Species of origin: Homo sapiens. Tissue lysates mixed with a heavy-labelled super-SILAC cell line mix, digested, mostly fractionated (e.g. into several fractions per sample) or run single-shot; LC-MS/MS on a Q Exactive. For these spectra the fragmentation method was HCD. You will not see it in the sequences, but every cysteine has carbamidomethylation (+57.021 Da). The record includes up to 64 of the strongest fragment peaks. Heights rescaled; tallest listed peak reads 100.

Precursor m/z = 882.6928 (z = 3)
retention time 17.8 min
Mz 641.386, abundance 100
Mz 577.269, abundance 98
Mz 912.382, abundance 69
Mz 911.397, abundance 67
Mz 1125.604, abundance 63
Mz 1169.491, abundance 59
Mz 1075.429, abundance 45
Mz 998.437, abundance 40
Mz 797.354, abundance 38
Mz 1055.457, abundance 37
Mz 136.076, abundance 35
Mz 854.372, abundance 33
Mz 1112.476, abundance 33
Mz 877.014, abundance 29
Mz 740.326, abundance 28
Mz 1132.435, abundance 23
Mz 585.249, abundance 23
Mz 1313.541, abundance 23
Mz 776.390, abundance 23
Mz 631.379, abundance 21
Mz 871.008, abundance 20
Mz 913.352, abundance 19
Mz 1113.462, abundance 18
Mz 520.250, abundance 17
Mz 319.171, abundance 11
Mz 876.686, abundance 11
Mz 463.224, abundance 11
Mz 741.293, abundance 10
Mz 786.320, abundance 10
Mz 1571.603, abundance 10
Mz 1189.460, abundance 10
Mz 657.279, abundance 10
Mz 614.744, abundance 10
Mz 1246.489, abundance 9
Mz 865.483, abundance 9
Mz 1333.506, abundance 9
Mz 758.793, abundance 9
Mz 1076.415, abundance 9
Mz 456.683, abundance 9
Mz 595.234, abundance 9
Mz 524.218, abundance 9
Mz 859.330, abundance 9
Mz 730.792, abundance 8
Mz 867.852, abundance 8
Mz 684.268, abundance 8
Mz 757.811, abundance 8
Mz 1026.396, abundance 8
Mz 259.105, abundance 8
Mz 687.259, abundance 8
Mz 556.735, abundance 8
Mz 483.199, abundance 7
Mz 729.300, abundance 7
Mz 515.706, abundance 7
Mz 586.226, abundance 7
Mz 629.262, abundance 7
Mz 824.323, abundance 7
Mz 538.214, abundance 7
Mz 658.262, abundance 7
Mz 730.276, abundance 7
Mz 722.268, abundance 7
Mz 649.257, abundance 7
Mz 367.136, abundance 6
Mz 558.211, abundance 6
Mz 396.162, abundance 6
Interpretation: SGGGHSGGSGGNYGGGSGSGGGSGGGYGGGSGSR
Confidence: high, 99%
Modifications: none
Elemental formula: C100H148N40O46
Calculated monoisotopic mass: 2645.0471 Da
Mass error: +3.6 ppm
Bonds covered: 23 of 33
Protein: Keratin, type I cytoskeletal 9 (KRT9, P35527)
Neutral mass: 2645.057 Da
Residues the ladder does not order: S1-G4, G7-S9, G11-N12, G18-S19, G30-S31, G32-R34
Annotated peaks: 319.171 y(3) | 463.224 y(5) | 520.250 y(6) | 577.269 y(7) | 740.326 y(8) | 797.354 y(9) | 854.372 y(10) | 911.397 y(11) | 998.437 y(12) | 1055.457 y(13) | 1112.476 y(14) | 556.735 y(14)²⁺ | 1169.491 y(15) | 585.249 y(15)²⁺ | 1313.541 y(17) | 657.279 y(17)²⁺ | 729.300 y(19)²⁺ | 757.811 y(20)²⁺ | 786.320 y(21)²⁺ | 867.852 y(22)²⁺ | 259.105 b(4) | 396.162 b(5) | 483.199 b(6) | 684.268 b(9) | 741.293 b(10) | 456.683 b(12)²⁺ | 1075.429 b(13) | 538.214 b(13)²⁺ | 1132.435 b(14) | 1189.460 b(15) | 595.234 b(15)²⁺ | 1246.489 b(16) | 1333.506 b(17) | 558.211 b(14)-NH3²⁺ | 586.226 b(15)-H2O²⁺ | 614.744 b(16)-H2O²⁺ | 658.262 b(17)-H2O²⁺ | 687.259 b(18)-NH3²⁺ | 730.276 b(19)-H2O²⁺ | 758.793 b(20)-H2O²⁺ | 859.330 b(23)-H2O²⁺ | 1026.396 b(27)-H2O²⁺ | 876.686 precursor-H2O³⁺ | 877.014 precursor-NH3³⁺ | 136.076 imm. Y